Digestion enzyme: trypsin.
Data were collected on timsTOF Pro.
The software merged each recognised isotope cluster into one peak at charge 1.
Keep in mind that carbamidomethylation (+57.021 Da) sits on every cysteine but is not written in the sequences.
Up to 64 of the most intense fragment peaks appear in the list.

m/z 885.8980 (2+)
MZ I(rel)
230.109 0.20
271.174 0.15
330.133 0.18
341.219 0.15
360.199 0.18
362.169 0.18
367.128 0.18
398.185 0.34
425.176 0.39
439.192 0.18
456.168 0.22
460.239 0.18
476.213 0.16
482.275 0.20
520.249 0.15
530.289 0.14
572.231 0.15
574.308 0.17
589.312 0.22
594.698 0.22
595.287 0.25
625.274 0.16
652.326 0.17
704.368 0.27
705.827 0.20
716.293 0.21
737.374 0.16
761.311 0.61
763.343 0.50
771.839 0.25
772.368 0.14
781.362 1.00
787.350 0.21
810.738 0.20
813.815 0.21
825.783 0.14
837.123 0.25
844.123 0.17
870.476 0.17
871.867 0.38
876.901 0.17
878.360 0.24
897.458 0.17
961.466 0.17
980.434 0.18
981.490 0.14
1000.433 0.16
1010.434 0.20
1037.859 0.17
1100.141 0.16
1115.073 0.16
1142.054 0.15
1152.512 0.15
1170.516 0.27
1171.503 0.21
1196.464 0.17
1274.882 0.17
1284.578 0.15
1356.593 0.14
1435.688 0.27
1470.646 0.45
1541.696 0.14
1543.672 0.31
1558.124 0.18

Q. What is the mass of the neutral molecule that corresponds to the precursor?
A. First m/z − 1.00728, then × 2: 1769.781 Da.

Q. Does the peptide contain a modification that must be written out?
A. Nope.

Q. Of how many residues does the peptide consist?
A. Its length is 15 residues.

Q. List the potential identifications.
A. HGETLGWPEYNWAPN
Probability: 99%

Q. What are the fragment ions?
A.
230.109  y2
425.176  b4
520.249  b5-H2O
595.287  b6
763.343  b7-H2O
781.362  b7
876.901  precursor-H2O 2+
1152.512  b10-H2O
1170.516  b10
1284.578  b11
1470.646  b12
1541.696  b13

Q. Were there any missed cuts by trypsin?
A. No missed sites.

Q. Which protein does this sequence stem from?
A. Angiotensin-converting enzyme (Ace, P09470), residues 1220 to 1234.

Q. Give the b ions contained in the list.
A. b4, b6, b7, b10, b11, b12 and b13.

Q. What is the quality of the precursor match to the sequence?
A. m/z calculated: 885.8972. Resulting error: +0.9 ppm.